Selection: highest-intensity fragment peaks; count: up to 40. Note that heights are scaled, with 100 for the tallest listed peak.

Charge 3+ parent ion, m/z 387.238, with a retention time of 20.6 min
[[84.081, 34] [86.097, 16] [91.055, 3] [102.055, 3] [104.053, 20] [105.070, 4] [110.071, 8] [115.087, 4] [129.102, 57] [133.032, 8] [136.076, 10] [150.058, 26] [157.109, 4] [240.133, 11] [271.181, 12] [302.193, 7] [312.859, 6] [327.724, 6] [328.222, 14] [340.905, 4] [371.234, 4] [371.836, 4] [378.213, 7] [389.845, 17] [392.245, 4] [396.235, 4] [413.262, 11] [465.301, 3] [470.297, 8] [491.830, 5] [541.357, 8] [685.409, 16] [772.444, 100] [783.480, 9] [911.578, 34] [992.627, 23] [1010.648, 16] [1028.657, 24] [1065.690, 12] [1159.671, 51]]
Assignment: RQKKLEKVM, almost certain, 99%
Modified residues: none; Chemical formula: C50H94N16O13S; Theoretical neutral mass: 1158.6907 Da; Bonds covered: 6 of 8; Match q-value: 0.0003; Residues the ladder does not order: R1-K3
Peak assignments:
84.081 imm K-NH3
911.578 b7
150.058 y1
992.627 b8-H2O
104.053 imm M
86.097 imm L/I
1010.648 b8
271.181 b4++
413.262 b3
783.480 b6
541.357 b4
470.297 internal LEKV
327.724 b5++
392.245 b6++
396.235 b3-NH3
102.055 imm E

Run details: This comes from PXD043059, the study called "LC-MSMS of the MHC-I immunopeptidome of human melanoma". Taxonomy: Homo sapiens. Sample conditions: extract: MHC class I immunoprecipitated peptides. Data were acquired on peptides that had not been treated with a protease. For these measurements the instrument was orbitrap.